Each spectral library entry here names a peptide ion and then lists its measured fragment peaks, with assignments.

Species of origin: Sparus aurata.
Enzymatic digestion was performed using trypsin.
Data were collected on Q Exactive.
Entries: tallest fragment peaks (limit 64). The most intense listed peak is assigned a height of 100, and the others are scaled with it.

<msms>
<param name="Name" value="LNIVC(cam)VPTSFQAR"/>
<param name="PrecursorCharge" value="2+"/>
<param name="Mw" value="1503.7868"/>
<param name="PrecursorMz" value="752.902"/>
<mz_array>110.471 110.563 114.863 129.102 136.076 140.082 175.119 188.695 196.555 201.227 228.134 341.218 344.737 359.860 442.242 442.269 766.135 806.415 905.481 1038.530 1060.407 1065.510 1164.581 1188.353 1344.021</mz_array>
<intensity_array>12 24 11 15 16 15 20 13 15 13 97 29 13 13 14 13 14 100 29 15 15 45 22 15 20</intensity_array>
<label>"" "" "" "" "" "" "y(1)" "" "" "" "b(2)" "b(3)" "" "" "" "" "" "y(7)" "y(8)" "" "" "y(9)" "y(10)" "" ""</label>
</msms>
P(correct): 99%

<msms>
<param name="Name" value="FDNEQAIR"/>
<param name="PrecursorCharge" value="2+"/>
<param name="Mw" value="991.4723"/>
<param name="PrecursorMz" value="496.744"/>
<mz_array>70.066 70.095 70.758 71.866 72.081 80.140 80.356 83.842 84.045 84.081 86.094 86.097 87.056 87.595 92.490 101.810 102.055 110.071 111.694 115.087 116.071 118.756 119.410 120.081 129.066 129.102 130.086 136.076 147.113 158.093 175.119 185.165 196.551 197.128 198.226 199.180 213.559 217.096 217.612 230.251 235.107 262.139 263.102 288.202 347.685 359.239 381.559 391.193 393.573 400.032 470.272 477.822 487.298 490.260 526.847 539.685 601.036 616.337 630.885 730.381 748.971 754.205 845.406 853.425</mz_array>
<intensity_array>28 4 5 4 13 4 5 5 13 19 6 72 6 4 12 4 13 8 4 5 4 5 4 100 6 16 13 15 19 5 28 5 7 10 4 10 4 12 5 5 12 6 8 5 5 16 5 6 5 5 13 9 13 7 5 5 5 6 5 11 6 5 8 6</intensity_array>
<label>"" "" "" "" "" "" "" "" "E-H2O immonium" "" "" "L/I immonium" "N immonium" "" "" "" "E immonium" "" "" "" "" "" "" "F immonium" "" "" "" "" "" "y(1)-NH3" "y(1)" "" "" "" "" "" "" "" "" "" "a(2)" "" "b(2)" "y(2)" "" "y(3)" "" "" "" "" "y(4)-NH3" "" "y(4)" "" "" "" "" "y(5)" "" "y(6)" "" "" "y(7)" ""</label>
</msms>
P(correct): 99%

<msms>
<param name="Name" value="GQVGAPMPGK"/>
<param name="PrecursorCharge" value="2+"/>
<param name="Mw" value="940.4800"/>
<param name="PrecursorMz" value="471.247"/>
<mz_array>70.066 72.081 74.061 75.056 84.045 84.081 86.097 92.487 101.071 102.055 110.071 112.087 115.087 120.081 129.066 129.102 130.086 136.076 141.066 143.118 147.113 150.055 152.034 157.097 158.092 169.061 171.113 173.092 175.119 183.113 183.149 186.087 188.139 204.134 211.144 226.118 228.133 229.100 240.134 253.165 268.129 281.160 283.176 285.156 297.155 299.171 301.187 314.145 321.681 357.159 368.193 376.705 413.214 428.232 430.240 432.222 529.280 545.303 600.315 642.356 642.405 657.338 693.353 756.407</mz_array>
<intensity_array>24 15 6 41 24 14 47 3 38 3 9 3 5 3 20 15 5 9 12 5 13 2 10 5 7 40 9 3 10 7 4 95 6 8 4 7 4 4 9 4 3 3 8 6 3 5 100 2 6 2 3 7 3 2 3 7 21 3 3 24 3 19 3 8</intensity_array>
<label>"P immonium" "V immonium" "" "" "Q-NH3 immonium" "K-NH3 immonium" "" "" "Q immonium" "" "" "" "" "" "int(GA)" "y(1)-H2O" "y(1)-NH3" "" "" "" "y(1)" "" "" "int(VG)" "a(2)" "b(2)-NH3" "" "" "" "" "" "b(2)" "" "y(2)" "" "int(GAP)" "int(QV)" "int(PM)" "" "" "b(3)-NH3" "" "y(3)-H2O" "b(3)" "" "" "y(3)" "" "" "int(GAPM)" "" "" "b(5)" "" "" "" "y(5)" "" "y(6)" "" "" "y(7)" "" "y(8)"</label>
</msms>
P(correct): 99%

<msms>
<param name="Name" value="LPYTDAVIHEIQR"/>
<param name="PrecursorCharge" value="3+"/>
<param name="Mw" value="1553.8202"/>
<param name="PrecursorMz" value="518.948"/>
<mz_array>110.071 110.560 120.050 136.076 148.404 167.055 175.119 183.149 192.101 206.555 217.082 217.741 230.946 233.128 239.094 261.123 270.106 288.117 299.061 340.309 341.685 344.976 380.145 387.187 415.035 416.262 467.864 483.280 530.192 540.792 545.303 548.234 591.317 663.842 673.349 674.682 682.362 794.926 795.449 894.517 965.554 1059.173 1080.577 1089.015 1564.723</mz_array>
<intensity_array>33 17 9 52 10 24 29 20 23 10 13 11 11 58 12 23 12 25 70 12 31 17 15 16 21 27 12 15 11 19 46 12 35 14 17 12 100 13 76 22 17 18 13 12 17</intensity_array>
<label>"H immonium" "" "" "Y immonium" "" "" "y(1)" "a(2)" "" "" "int(TD)" "" "" "int(PY-CO)" "" "int(PY)" "int(TDA-H2O)" "int(TDA)" "" "" "y(5)++" "" "int(YTD)" "int(TDAV)" "" "y(3)" "" "y(8)++" "" "y(9)++" "y(4)" "int(PYTDA)" "y(10)++" "y(11)-H2O++" "" "" "y(5)" "" "y(6)" "y(7)" "y(8)" "" "y(9)" "" ""</label>
</msms>
P(correct): 99%